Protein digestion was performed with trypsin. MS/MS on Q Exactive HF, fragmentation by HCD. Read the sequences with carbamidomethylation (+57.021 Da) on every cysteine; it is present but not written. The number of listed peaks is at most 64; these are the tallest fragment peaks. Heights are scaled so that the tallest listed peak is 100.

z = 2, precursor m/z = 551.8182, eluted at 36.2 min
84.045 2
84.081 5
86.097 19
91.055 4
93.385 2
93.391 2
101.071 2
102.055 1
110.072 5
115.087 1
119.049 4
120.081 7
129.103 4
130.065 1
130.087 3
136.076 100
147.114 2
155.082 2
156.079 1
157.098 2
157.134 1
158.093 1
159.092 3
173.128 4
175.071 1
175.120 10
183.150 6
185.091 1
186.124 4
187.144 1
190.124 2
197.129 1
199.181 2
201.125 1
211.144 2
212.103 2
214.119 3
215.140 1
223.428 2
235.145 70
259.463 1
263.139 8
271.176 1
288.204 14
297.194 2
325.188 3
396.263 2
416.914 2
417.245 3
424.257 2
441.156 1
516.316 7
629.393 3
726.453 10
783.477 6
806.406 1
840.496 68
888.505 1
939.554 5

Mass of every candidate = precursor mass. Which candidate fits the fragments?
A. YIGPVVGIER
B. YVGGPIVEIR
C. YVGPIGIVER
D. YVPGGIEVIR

YVGGPIVEIR (B).

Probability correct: 99%
Peak labels:
136.076  imm Y
235.145  a2
840.496  y8
86.097  imm L/I
288.204  y2
726.453  y6
175.120  y1
263.139  b2
516.316  y4
183.150  int(PI-CO)
783.477  y7
939.554  y9
129.103  int(VG-CO)
325.188  int(GGPI)
417.245  y3
629.393  y5
214.119  int(VGG)
211.144  int(PI)
212.103  int(GGP)
84.045  imm E-H2O
157.098  int(VG)
155.082  int(GP)
158.093  y1-NH3
102.055  imm E
271.176  y2-NH3